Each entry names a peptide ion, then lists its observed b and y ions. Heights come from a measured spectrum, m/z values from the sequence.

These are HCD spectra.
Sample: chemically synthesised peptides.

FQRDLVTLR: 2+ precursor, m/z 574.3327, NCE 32
175.119:1.00 y1
276.134:0.19 b2
288.203:0.08 y2
380.211:0.01 b6 2+
389.251:0.19 y3
430.735:0.05 b7 2+
432.235:0.11 b3
436.769:0.10 y7 2+
487.277:0.04 b8 2+
488.319:0.13 y4
500.799:0.10 y8 2+
547.262:0.35 b4
601.403:0.44 y5
660.346:0.11 b5
716.430:0.35 y6
759.415:0.28 b6
860.462:0.25 b7
872.531:0.02 y7
973.547:0.25 b8

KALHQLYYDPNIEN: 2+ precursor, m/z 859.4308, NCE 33
133.061:0.22 y1
200.139:0.11 b2
262.103:0.16 y2
313.223:0.06 b3
375.187:0.06 y3
427.748:0.10 b7 2+
450.282:0.33 b4
509.279:0.12 b8 2+
566.793:0.64 b9 2+
578.341:0.27 b5
586.283:0.32 y5
615.319:0.24 b10 2+
672.341:0.61 b11 2+
691.425:0.42 b6
701.310:0.05 y6
728.883:0.21 b12 2+
854.488:0.41 b7
1017.552:0.33 b8
1132.579:1.00 b9
1343.674:0.25 b11
1456.758:0.03 b12

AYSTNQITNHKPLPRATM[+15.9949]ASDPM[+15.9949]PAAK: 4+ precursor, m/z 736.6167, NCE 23
235.108:0.28 b2
322.140:0.08 b3
386.240:0.03 y4
630.328:0.24 y6
678.339:0.35 b12 2+
722.698:0.04 y20 3+
760.393:0.03 y21 3+
772.046:0.11 b21 3+
803.079:0.05 y22 3+
841.093:0.13 y23 3+
843.421:0.22 y16 2+
874.776:0.25 y24 3+
903.786:1.00 y25 3+

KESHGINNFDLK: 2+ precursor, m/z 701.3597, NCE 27
147.113:0.42 y1
258.145:0.26 b2
260.197:1.00 y2
345.177:0.12 b3
375.224:0.15 y3
482.236:0.28 b4
522.292:0.21 y4
529.275:0.08 y9 2+
571.765:0.48 b10 2+
572.791:0.41 y10 2+
628.307:0.25 b11 2+
637.312:0.28 y11 2+
652.341:0.21 b6
750.378:0.22 y6
863.462:0.09 y7
880.427:0.10 b8
920.484:0.62 y8
1027.496:0.07 b9
1057.542:0.23 y9
1142.522:0.92 b10
1144.575:0.31 y10
1255.607:0.41 b11
1273.617:0.12 y11

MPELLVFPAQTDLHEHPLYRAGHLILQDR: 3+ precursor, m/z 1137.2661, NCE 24
175.119:0.23 y1
229.101:0.05 b2
358.143:0.16 b3
471.227:0.30 b4
584.311:0.52 b5
683.380:0.65 b6
776.441:0.08 y13 2+
830.448:0.39 b7
844.971:0.08 y14 2+
909.492:0.02 y15 2+
978.022:0.04 y16 2+
998.538:0.03 b9
1034.564:0.13 y17 2+
1116.562:0.04 b19 2+
1126.597:0.04 b10
1142.601:0.05 y19 2+
1242.149:0.05 y21 2+
1290.675:1.00 y22 2+
1364.209:0.52 y23 2+
1413.744:0.25 y24 2+
1470.286:0.10 y25 2+
1592.814:0.03 b14

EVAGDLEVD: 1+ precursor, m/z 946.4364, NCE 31
134.045:0.12 y1
229.118:1.00 b2
233.113:0.24 y2
300.155:0.20 b3
357.177:0.64 b4
362.156:0.06 y3
472.204:0.78 b5
475.240:0.03 y4
585.288:0.77 b6
714.330:0.53 b7
718.325:0.02 y7
813.399:0.06 b8

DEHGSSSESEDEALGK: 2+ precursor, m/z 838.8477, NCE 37
147.113:0.32 y1
204.134:1.00 y2
245.077:0.17 b2
317.218:0.39 y3
382.136:0.50 b3
388.255:0.31 y4
439.157:0.26 b4
517.298:0.25 y5
526.189:0.10 b5
632.325:0.11 y6
700.253:0.08 b7
716.813:0.29 y14 2+
829.296:0.11 b8
848.400:0.07 y8
916.328:0.25 b9
1045.370:0.10 b10
1064.474:0.08 y10
1151.506:0.06 y11
1160.397:0.38 b11
1238.538:0.08 y12
1289.440:0.24 b12
1295.560:0.33 y13
1360.477:0.10 b13

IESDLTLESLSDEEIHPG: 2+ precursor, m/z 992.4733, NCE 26
173.092:0.12 y2
243.134:0.24 b2
310.151:0.28 y3
330.166:0.08 b3
423.235:0.08 y4
445.193:0.36 b4
552.278:0.16 y5
558.277:0.16 b5
659.325:0.34 b6
681.320:0.13 y6
772.409:0.17 b7
796.347:0.19 y7
871.410:0.03 y16 2+
883.379:0.68 y8
901.451:0.22 b8
906.431:0.06 b16 2+
935.931:0.03 y17 2+
988.483:0.08 b9
996.463:0.35 y9
1083.495:1.00 y10
1101.567:0.06 b10
1188.599:0.04 b11
1212.538:0.90 y11
1325.622:0.71 y12
1426.670:0.72 y13
1539.754:0.10 y14
1561.712:0.02 b14
1654.781:0.05 y15
1674.796:0.03 b15
1741.813:0.12 y16
1811.854:0.03 b16

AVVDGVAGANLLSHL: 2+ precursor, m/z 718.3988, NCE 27
132.102:0.01 y1
171.113:0.74 b2
269.161:0.15 y2
270.181:0.21 b3
356.193:0.26 y3
385.208:0.14 b4
442.230:0.55 b5
448.253:0.02 y9 2+
469.277:0.15 y4
497.788:0.01 y10 2+
526.298:0.02 y11 2+
541.298:0.27 b6
582.361:0.06 y5
583.812:0.02 y12 2+
612.335:0.12 b7
633.346:0.13 y13 2+
652.852:0.01 b14 2+
669.357:0.02 b8
682.880:0.01 y14 2+
696.404:0.13 y6
740.394:0.02 b9
767.441:0.12 y7
824.462:0.67 y8
854.437:0.01 b10
895.500:1.00 y9
967.521:0.02 b11
994.568:0.11 y10
1051.589:0.24 y11
1080.605:0.01 b12
1166.616:0.38 y12
1167.637:0.14 b13
1265.685:0.16 y13

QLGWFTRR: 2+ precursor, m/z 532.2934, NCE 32
175.119:1.00 y1
242.150:0.26 b2
299.171:0.10 b3
411.722:0.27 y6 2+
468.264:0.13 y7 2+
579.336:0.14 y4
889.468:0.23 b7
935.521:0.10 y7

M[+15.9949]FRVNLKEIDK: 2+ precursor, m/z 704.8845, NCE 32
147.113:0.52 y1
262.140:1.00 y2
295.111:0.03 b2
375.224:0.46 y3
451.212:0.08 b3
453.255:0.08 b7 2+
504.266:0.38 y4
517.776:0.66 b8 2+
550.281:0.03 b4
574.318:0.22 b9 2+
631.367:0.06 y10 2+
631.832:0.53 b10 2+
745.445:0.05 y6
777.408:0.46 b6
859.488:0.06 y7
958.557:0.07 y8
1034.545:0.50 b8
1114.658:0.03 y9
1147.629:0.18 b9
1262.656:0.10 b10

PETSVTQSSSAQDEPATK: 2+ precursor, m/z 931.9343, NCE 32
147.113:0.06 y1
227.103:0.63 b2
248.160:0.20 y2
319.198:0.05 y3
328.150:0.61 b3
415.182:0.31 b4
416.250:1.00 y4
514.251:0.13 b5
545.293:0.28 y5
615.298:0.10 b6
660.320:0.17 y6
743.357:0.09 b7
788.378:0.12 y7
830.389:0.04 b8
859.416:0.13 y8
917.421:0.04 b9
946.448:0.19 y9
1033.480:0.28 y10
1075.490:0.03 b11
1120.512:0.55 y11
1203.549:0.02 b12
1248.570:0.23 y12
1318.576:0.05 b13
1349.618:0.74 y13
1447.618:0.06 b14
1448.686:0.15 y14
1535.718:0.13 y15
1636.766:0.09 y16

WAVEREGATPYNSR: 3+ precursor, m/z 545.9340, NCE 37
175.119:0.12 y1
258.124:0.09 b2
262.151:0.03 y2
318.659:0.13 y5 2+
369.182:0.01 y6 2+
376.194:0.10 y3
539.257:0.20 y4
575.784:0.11 y10 2+
636.310:0.54 y5
640.305:0.14 y11 2+
689.839:0.54 y12 2+
725.358:1.00 y13 2+
731.341:0.01 b13 2+
737.358:0.08 y6
771.378:0.01 b6
808.395:0.02 y7
828.400:0.02 b7
865.416:0.13 y8
899.437:0.03 b8
994.459:0.09 y9
1000.485:0.02 b9